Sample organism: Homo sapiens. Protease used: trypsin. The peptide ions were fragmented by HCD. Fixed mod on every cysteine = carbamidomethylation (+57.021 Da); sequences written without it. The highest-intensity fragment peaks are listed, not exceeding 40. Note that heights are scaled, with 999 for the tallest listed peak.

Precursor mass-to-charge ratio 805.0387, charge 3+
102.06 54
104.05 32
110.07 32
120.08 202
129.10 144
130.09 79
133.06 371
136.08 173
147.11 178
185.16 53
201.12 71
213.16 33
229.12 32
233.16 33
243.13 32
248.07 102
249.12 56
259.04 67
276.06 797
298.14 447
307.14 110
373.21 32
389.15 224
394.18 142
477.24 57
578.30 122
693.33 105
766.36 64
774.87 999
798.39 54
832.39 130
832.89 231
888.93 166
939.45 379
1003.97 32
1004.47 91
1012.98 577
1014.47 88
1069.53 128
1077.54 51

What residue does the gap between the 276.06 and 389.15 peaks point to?
The gap comes to 113.09. The residue that fits is leucine or isoleucine (L/I), residue mass 113.08.

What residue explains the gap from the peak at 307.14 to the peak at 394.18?
A residue mass of 87.03, that of serine (S), matches the observed gap of 87.04.

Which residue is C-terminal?
K (lysine).

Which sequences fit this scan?
DCIFTIDPSTARDLDDALSCK - confident

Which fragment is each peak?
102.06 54 n/a
104.05 32 n/a
110.07 32 n/a
120.08 202 Imm-F
129.10 144 y1-H2O
130.09 79 y1-NH3
133.06 371 n/a
136.08 173 n/a
147.11 178 y1
185.16 53 n/a
201.12 71 int. LS
213.16 33 n/a
229.12 32 int. ID
233.16 33 n/a
243.13 32 n/a
248.07 102 a2
249.12 56 int. FT
259.04 67 n/a
276.06 797 b2
298.14 447 n/a
307.14 110 y2
373.21 32 n/a
389.15 224 b3
394.18 142 y3
477.24 57 int. FTID
578.30 122 y5
693.33 105 n/a
766.36 64 n/a
774.87 999 y14²⁺
798.39 54 n/a
832.39 130 y15²⁺
832.89 231 y15²⁺ 13C
888.93 166 y16²⁺
939.45 379 y17²⁺
1003.97 32 n/a
1004.47 91 y18-NH3²⁺
1012.98 577 y18²⁺
1014.47 88 n/a
1069.53 128 y19²⁺
1077.54 51 n/a

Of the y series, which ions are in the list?
y1, y2, y3, y5, y14, y15, y16, y17, y18 and y19.

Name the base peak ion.
Ion: y14²⁺. m/z: 774.87. Corresponds to the last 14 residues (PSTARDLDDALSCK), charge 2+.